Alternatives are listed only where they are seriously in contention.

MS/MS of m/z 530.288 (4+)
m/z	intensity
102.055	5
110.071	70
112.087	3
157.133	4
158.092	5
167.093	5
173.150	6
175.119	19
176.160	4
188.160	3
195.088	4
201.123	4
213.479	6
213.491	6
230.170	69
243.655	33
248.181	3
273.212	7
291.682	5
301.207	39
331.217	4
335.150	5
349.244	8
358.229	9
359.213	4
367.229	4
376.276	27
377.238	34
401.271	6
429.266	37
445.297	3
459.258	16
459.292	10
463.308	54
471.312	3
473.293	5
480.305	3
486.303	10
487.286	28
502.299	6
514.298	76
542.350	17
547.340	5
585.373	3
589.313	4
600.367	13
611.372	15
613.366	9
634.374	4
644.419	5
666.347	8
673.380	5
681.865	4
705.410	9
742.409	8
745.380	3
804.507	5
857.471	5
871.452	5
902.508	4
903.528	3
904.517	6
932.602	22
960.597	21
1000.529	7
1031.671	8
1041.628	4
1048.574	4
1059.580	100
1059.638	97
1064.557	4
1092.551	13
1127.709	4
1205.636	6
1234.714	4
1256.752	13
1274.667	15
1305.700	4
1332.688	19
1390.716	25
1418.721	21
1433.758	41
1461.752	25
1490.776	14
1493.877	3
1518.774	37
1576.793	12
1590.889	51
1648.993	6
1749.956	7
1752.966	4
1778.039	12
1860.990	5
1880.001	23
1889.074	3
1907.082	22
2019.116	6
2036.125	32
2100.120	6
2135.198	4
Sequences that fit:
1) (tmt)-AGAISASGPELQGAGHSK(tmt) + a sodium ion in place of a proton (+21.982 Da) (site open): probable, 90%
Source protein: Neuroblast differentiation-associated protein AHNAK (AHNAK, Q09666) | Precursor neutral mass: 2117.123 Da
Interpreted peaks: immonium H at 110.071; cleaved tag at 230.170; a1 at 273.212; y3-H2O++ at 291.682; b1 at 301.207; b2 at 358.229; y1 at 376.276; a3 at 401.271; b3 at 429.266; y2-H2O at 445.297; y2 at 463.308; b4 at 542.350; y9++ at 589.313; y3 at 600.367; b5-H2O at 611.372; y11++ at 666.347; y13++ at 745.380; a10 at 1064.557; b10 at 1092.551; b11 at 1205.636; y10 at 1274.667; b13 at 1390.716; y12 at 1418.721; a14 at 1433.758; b14 at 1461.752; a15 at 1490.776; b15 at 1518.774; y14 at 1576.793

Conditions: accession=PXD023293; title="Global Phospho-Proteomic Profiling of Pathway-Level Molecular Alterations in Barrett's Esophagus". Sample species: Homo sapiens. Biopsies lysed in 8 M urea, homogenized, reduced/alkylated, trypsin digested, TMT-11plex labelled and pooled; offline reverse-phase fractionation (discovery cohort); TiO2 phosphopeptide enrichment; Easy nLC 1200 nanoflow LC on Q Exactive HF-X, HCD; MaxQuant search. Recorded for this sample: material: esophageal biopsy; multiplexed: Barrett's esophagus, paired adjacent normal and non-Barrett's control biopsies. Enzymatic digestion was performed using trypsin. Measurements were performed with Q Exactive HF-X as the instrument. Multiply charged fragments may be listed at their singly charged m/z, since the data were charge-deconvoluted.